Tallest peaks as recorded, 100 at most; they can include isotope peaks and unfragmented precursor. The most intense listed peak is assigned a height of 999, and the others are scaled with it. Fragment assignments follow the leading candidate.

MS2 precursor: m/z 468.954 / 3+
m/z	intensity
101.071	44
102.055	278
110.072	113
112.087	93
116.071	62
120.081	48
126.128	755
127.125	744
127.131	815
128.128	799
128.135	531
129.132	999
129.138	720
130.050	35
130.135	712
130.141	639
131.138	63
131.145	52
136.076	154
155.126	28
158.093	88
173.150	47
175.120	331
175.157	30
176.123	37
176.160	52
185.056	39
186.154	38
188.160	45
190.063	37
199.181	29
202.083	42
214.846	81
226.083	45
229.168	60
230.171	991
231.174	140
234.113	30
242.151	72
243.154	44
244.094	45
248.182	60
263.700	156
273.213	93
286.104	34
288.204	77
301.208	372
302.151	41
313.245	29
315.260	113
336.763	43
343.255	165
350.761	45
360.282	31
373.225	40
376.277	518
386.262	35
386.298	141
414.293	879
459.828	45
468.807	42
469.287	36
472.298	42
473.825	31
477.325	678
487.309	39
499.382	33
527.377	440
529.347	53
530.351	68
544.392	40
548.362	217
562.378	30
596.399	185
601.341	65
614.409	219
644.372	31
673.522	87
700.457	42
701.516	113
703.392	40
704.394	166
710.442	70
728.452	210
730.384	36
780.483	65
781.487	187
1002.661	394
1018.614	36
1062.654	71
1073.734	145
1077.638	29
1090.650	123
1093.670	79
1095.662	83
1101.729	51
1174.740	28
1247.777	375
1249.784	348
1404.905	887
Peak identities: 376.28 (y1), 477.33 (y2), 548.36 (y3), 301.21 (b1), 414.29 (b2), 527.38 (b3), 614.41 (b4), 728.45 (b5), 530.35 (y3-H2O), 596.40 (b4-H2O), 710.44 (b5-H2O), 273.21 (a1), 386.30 (a2), 499.38 (a3), 700.46 (a5), 102.06 (immonium E), 230.17 (tag ion), 126.13 (reporter), 127.13 (reporter), 127.13 (reporter), 128.13 (reporter), 128.14 (reporter), 129.13 (reporter), 129.14 (reporter), 130.14 (reporter), 130.14 (reporter), 131.14 (reporter), 131.15 (reporter), 231.17 (tag ion+i)
Shortlist: {"(tmt)-AILSNEATK(tmt)": "99%"}
Molecular formula: C56[13C]8H111N13[15N]2O19; Theoretical neutral mass: 1403.8390 Da; Share of listed intensity explained: 66%; Backbone bonds with an ion: 8 of 8; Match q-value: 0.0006; Source protein: Ubiquitin-like modifier-activating enzyme 6 (UBA6, A0AVT1); Residues: 831-839; Taxon: Homo sapiens; Observed mass: 1403.840 Da; Order not fixed by the main ion series: none

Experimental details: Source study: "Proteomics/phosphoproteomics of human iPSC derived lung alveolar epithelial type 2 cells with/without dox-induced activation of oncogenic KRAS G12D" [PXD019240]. The sample was obtained from Homo sapiens. Proteolysis was carried out with trypsin. Data acquired on Q Exactive HF-X. Fragment m/z values are singly charged equivalents where a charge could be assigned, and as recorded otherwise.